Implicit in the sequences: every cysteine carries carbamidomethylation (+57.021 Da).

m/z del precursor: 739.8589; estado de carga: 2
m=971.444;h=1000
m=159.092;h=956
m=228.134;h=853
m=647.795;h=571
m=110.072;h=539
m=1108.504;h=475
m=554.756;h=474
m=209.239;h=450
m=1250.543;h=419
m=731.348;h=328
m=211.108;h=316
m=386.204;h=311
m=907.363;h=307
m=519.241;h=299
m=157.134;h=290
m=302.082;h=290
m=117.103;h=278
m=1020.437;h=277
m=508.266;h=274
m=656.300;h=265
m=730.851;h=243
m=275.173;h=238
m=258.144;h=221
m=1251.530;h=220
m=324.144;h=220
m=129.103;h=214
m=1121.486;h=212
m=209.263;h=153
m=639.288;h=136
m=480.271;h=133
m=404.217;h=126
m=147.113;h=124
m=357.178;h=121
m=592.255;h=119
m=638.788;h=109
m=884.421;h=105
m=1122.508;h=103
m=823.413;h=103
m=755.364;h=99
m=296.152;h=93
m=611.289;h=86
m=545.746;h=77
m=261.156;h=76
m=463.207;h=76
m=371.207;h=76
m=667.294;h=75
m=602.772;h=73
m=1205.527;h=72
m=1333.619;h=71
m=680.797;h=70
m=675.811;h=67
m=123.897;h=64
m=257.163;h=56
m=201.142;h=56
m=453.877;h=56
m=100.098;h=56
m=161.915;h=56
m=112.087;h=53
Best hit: ALWHSEVHDEQK, probable, 90%
Precursor mass error: +5.6 ppm
Matched intensity: 62%
Order not shown by the fragments: A1-L2
Marked peaks:
mz,ion
147.113,y1 +K
275.173,y2 +Q
404.217,y3 +E
519.241,y4 +D
656.300,y5 +H
755.364,y6 +V
884.421,y7 +E
971.444,y8 +S
1108.504,y9 +H
554.756,y9^2
647.795,y10^2 +W
371.207,b3 +ALW
508.266,b4 +H
823.413,b7 +SEV
602.772,b10^2 +HDE
129.103,y1-18
257.163,y2-18
258.144,y2-17
386.204,y3-18
545.746,y9-18^2
638.788,y10-18^2
639.288,y10-17^2
157.134,a2
480.271,a4
730.851,precursor-18^2
731.348,precursor-17^2
296.152,int. WH-28
324.144,int. WH
110.072,H immonium
159.092,W immonium
Probable second peptide in the scan: VQETIDAEESDNK, charge 2, m/z 739.34; its peaks: b2 228.134, y2 261.156, b3 357.178, y5 592.255, y8 907.363, y11 1250.543

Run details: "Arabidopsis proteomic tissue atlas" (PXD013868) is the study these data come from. Organism: Arabidopsis thaliana. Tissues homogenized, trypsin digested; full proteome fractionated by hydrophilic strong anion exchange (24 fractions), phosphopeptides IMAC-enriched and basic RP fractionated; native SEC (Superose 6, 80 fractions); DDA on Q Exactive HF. Sample details: strain: Columbia-0; genotype: wild type. Digestion of the proteins employed trypsin. Instrument = Q Exactive HF; fragmentation = HCD.